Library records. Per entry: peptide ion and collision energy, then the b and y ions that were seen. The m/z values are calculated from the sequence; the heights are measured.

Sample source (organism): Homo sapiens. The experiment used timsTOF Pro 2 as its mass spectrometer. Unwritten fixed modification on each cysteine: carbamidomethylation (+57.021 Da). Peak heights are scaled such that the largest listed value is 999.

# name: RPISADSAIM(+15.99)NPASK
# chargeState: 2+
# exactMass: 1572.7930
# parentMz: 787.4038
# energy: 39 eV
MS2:
[402.235:999](y4) [640.341:458](b6) [663.313:458](y6)
[776.397:564](y7) [798.410:458](b8) [847.434:412](y8)
[911.495:564](b9) [1049.493:610](y10) [1172.573:404](b11)
[1340.663:625](b13)

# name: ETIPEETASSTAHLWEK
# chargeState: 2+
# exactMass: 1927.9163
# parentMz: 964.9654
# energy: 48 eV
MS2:
[462.235:478](y3) [570.277:514](b5) [712.378:571](y5)
[783.415:471](y6) [971.495:500](y8) [1058.526:136](y9)
[1129.564:999](y10) [1230.611:285](y11) [1359.654:435](y12)

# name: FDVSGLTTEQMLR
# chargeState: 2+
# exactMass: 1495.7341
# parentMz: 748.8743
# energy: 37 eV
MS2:
[263.103:470](b2) [362.171:300](b3) [419.243:600](y3)
[449.203:448](b4) [547.302:502](y4) [619.309:685](b6)
[676.345:699](y5) [720.356:242](b7) [777.392:999](y6)
[878.440:659](y7) [950.447:251](b9) [991.524:439](y8)
[1048.546:260](y9) [1135.578:753](y10) [1234.646:260](y11)